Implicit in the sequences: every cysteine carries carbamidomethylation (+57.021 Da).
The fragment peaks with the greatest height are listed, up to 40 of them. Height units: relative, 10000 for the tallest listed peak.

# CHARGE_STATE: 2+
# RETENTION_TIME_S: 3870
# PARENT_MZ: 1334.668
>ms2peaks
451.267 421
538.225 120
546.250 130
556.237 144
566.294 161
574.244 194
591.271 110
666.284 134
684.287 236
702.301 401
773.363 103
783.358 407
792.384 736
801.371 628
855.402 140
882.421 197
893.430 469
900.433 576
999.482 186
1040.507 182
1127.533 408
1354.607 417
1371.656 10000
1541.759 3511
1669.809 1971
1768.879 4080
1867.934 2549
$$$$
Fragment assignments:
451.267: y3
546.250: a7
556.237: b7-H2O
566.294: y4
574.244: b7
684.287: b8-H2O
702.301: b8
783.358: b9-H2O
792.384: y6
801.371: b9
882.421: b10-H2O
893.430: y7
900.433: b10
1040.507: y8
1127.533: y9
1354.607: y11-NH3
1371.656: y11
1541.759: y13
1669.809: y14
1768.879: y15
1867.934: y16
Peptide matches: {"N[Deamidated]GGSSGLQVVVQGIPFSFTPEDLYR": 0.95}
Modifications: deamidation on N1
Formula: C120H182N30O39
Share of listed intensity explained: 97%
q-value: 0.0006
From protein: RRM domain-containing protein (PPAR00522_LOCUS3053, A0A7S0YB34)
Order not fixed by the main ion series: N1-L7, G13-I14, P15-F16, P20-E21, L23-R25

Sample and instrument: The sample originates from Polytomella sp. SAG 198.80. Sample details: strain: SAG 198.80; material: cells; medium: HAP medium with acetate (1 gC/L); time: exponential growth phase. Protease used: trypsin. For these measurements the instrument was Q Exactive HF.